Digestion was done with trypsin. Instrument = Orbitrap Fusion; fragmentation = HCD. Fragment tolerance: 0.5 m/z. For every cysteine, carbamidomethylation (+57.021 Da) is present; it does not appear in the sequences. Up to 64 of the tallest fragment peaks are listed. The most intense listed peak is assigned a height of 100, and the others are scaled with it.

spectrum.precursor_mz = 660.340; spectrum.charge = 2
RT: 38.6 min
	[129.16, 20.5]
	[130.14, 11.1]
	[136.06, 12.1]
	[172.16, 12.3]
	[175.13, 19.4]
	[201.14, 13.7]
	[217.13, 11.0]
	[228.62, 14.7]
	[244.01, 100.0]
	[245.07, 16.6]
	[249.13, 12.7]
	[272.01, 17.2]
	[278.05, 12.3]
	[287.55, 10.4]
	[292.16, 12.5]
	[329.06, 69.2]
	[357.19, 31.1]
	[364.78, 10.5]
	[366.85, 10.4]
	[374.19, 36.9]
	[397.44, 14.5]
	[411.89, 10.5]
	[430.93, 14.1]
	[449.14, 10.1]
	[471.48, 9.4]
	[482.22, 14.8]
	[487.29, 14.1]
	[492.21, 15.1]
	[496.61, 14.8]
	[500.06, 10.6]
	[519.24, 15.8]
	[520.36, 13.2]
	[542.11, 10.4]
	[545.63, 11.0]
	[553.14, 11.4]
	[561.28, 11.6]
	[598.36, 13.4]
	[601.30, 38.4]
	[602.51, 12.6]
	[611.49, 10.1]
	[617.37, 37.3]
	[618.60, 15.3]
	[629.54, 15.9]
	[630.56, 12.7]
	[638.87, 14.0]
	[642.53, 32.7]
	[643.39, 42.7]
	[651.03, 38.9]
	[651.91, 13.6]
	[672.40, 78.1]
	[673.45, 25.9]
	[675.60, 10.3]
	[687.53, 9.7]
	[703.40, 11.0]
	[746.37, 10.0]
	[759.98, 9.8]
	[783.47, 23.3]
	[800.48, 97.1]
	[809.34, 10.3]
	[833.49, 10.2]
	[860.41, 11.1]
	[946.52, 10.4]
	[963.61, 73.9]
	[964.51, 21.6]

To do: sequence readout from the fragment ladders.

Precursor: m/z 660.340; charge: 2+; neutral mass: 1318.665 Da.

y series from the C-terminal end, starting value H2O + H+ (19.018):
y1 175.13: +156.11 = R
y3 374.19: +199.06 = a gap, perhaps A + K/Q
y4 487.29: +113.10 = L/I
y5 601.30: +114.01 = N
y6 672.40: +71.10 = A
y7 800.48: +128.08 = K/Q
y8 963.61: +163.13 = Y
From the last y ion to the intact peptide (MH+): 356.06 = a gap, left open

Reading from the N-terminal end, the b series starts at a proton (1.007):
b 129.16: +128.15 = a gap, perhaps K/Q, or A + G
b 244.01: +114.85 = D
b 357.19: +113.18 = L/I
b 833.49: +476.30 = a gap, left open
b 946.52: +113.03 = L/I
Gap from the last b ion to MH+ - H2O: 355.14 = a gap, left open

That gives [gap 128.15]DLY(K/Q)ANL[gap 199.06]R; these steps do not settle the rest. L stands for leucine or isoleucine, which have the same mass.

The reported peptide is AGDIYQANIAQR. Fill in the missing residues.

Gap 128.15 -> AG (128.059)
Gap 199.06 -> AQ (199.096)
Its calculated mass is 1318.663 Da, and the precursor gives 1318.665.

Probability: 99%
Peak identities: 129.16 is b2; 136.06 is Y immonium; 175.13 is y1; 244.01 is b3; 357.19 is b4; 374.19 is y3; 482.22 is y8^2+; 487.29 is y4; 492.21 is a5; 601.30 is y5; 651.03 is p-18^2+; 672.40 is y6; 673.45 is y6 M+1; 783.47 is y7-17; 800.48 is y7; 833.49 is b8; 946.52 is b9; 963.61 is y8; 964.51 is y8 M+1